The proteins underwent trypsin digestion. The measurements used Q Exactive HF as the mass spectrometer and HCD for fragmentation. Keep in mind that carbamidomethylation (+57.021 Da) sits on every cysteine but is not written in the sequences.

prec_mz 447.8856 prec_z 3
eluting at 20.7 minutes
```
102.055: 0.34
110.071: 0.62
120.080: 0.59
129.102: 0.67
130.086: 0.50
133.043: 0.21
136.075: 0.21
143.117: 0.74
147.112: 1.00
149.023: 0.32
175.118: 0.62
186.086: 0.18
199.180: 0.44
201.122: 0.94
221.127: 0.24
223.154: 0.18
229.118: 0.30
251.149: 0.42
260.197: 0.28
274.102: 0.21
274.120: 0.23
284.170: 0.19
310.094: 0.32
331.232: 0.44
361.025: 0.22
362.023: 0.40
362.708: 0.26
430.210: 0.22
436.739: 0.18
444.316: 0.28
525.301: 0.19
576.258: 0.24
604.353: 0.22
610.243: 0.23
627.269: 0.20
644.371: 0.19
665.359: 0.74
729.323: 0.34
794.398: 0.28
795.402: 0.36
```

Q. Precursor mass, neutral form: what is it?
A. 1340.635 Da, from (m/z − 1.00728) × 3.

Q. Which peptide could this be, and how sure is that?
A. LHEDDQCIAIK, probability 99%

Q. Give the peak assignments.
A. 102.055 -> E immonium, 110.071 -> H immonium, 129.102 -> y1-H2O+, 130.086 -> y1-NH3+, 133.043 -> C(cam) immonium, 147.112 -> y1+, 223.154 -> a2+, 251.149 -> b2+, 260.197 -> y2+, 331.232 -> y3+, 444.316 -> y4+, 610.243 -> b5+

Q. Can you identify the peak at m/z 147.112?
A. The m/z 147.112 peak is y1+, meaning the last residue (K), charge 1+.